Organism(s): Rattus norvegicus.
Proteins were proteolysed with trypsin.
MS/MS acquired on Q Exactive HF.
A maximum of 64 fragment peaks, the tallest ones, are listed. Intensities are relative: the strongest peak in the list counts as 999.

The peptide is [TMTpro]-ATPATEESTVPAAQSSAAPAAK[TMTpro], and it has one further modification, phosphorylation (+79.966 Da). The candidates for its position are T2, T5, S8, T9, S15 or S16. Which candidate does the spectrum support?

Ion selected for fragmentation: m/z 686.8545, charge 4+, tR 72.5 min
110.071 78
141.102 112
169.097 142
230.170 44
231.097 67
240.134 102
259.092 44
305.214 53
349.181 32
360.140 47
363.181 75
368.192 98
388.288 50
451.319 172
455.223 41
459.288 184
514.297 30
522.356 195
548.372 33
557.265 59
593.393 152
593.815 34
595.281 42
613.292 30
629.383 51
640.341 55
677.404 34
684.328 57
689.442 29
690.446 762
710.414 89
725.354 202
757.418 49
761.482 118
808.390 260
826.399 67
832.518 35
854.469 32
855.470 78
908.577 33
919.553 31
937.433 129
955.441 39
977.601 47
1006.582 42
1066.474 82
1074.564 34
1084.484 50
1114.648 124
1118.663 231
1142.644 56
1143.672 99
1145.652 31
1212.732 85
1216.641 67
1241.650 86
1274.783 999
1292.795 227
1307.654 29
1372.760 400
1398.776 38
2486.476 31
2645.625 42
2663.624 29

T2 carries the modification: [TMTpro]-AT[Phospho]PATEESTVPAAQSSAAPAAK[TMTpro]. ion(s): b2 at 557.265 and b4 at 725.354 | fits: T2 | does not fit: T5. Putting the modification on T2 matches b2 at 557.265, b4 at 725.354 and b5 at 826.399; putting it on S8 does not. With the modification on T2 there is a fit to b2 at 557.265, b4 at 725.354 and b5 at 826.399; with it on T9 there is not.

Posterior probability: 0.99
Ion assignments:
451.319	y1
522.356	y2
593.393	y3
690.446	y4
761.482	y5
832.518	y6
919.553	y7
1006.582	y8
557.265	b2
725.354	b4
826.399	b5
955.441	b6
1084.484	b7
459.288	b2-H3PO4
808.390	b5-H2O
937.433	b6-H2O
1066.474	b7-H2O
240.134	internal PAA
360.140	internal TEE
368.192	internal PAAQ
455.223	internal PAAQS
305.214	whole tag